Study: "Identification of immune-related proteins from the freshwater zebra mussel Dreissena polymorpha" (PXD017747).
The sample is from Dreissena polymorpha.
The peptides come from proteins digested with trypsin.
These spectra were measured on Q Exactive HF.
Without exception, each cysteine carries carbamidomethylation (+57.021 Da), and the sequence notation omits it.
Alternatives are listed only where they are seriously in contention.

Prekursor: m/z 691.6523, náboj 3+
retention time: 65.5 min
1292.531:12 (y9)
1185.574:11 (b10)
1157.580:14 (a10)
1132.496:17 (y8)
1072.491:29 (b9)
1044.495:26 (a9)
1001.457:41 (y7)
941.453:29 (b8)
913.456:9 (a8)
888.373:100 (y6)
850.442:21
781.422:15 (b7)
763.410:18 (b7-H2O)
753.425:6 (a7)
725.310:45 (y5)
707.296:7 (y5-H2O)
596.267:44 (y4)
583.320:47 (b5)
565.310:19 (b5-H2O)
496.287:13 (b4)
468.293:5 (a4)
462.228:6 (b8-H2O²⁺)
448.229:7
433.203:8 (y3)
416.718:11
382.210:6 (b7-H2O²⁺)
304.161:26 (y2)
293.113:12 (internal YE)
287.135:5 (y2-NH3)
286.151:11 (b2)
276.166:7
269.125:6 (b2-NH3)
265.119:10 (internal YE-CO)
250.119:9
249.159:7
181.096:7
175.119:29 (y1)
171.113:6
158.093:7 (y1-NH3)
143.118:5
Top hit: REPLSPTCMLYEYEER [99%]
Modified residues: only the fixed ones
Theoretical neutral mass: 2071.9343 Da
Precursor mass error: +0.4 ppm
Bond coverage: 12 of 15
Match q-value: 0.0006
Stretches of unproven order: R1-E2, P3-L4, P6-T7